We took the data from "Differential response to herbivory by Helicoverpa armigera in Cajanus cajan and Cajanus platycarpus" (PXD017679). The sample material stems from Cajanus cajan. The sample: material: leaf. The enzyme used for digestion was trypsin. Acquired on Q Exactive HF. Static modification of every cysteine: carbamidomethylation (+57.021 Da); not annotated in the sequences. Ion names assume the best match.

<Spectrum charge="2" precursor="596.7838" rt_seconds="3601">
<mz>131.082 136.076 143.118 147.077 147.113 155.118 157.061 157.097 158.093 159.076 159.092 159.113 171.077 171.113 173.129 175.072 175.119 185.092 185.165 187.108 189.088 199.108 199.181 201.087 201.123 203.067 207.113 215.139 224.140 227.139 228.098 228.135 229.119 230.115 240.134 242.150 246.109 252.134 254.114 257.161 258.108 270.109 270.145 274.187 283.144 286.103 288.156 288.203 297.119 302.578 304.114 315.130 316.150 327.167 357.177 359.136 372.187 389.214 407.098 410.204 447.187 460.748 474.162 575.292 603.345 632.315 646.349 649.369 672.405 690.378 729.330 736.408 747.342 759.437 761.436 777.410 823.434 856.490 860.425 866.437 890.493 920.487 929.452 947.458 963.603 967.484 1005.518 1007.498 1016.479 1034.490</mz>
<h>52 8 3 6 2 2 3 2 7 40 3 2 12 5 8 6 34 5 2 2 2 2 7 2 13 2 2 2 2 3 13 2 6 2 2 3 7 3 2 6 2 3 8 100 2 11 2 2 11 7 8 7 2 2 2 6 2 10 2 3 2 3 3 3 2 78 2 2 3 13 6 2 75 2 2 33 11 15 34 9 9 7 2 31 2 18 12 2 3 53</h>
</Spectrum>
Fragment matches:
175.119,y1+
274.187,y2+
389.214,y3+
575.292,y4+
632.315,y5+
747.342,y6+
860.425,y7+
947.458,y8+
1034.490,y9+
159.076,b2+
246.109,b3+
158.093,y1-NH3+
257.161,y2-NH3+
372.187,y3-NH3+
729.330,y6-H2O+
929.452,y8-H2O+
1016.479,y9-H2O+
228.098,b3-H2O+
315.130,b4-H2O+
131.082,a2+
147.077,SS-CO internal
157.061,SS-H2O internal
173.129,SL-CO internal
175.072,SS internal
201.123,SL internal
229.119,LD internal
270.145,SSL-H2O internal
288.156,SSL internal
316.150,SLD internal
359.136,DGW internal
474.162,DGWD internal
159.092,immonium W
Suggested sequence: SASSLDGWDVR, secure
Mods: none | Calculated mass: 1191.5520 Da | Share of listed intensity explained: 69% | Backbone bonds with an ion: 9 of 10 | Protein match: Uncharacterized protein ycf39 (KK1_000005, A0A151SG86) | Protein's organism: Cajanus cajan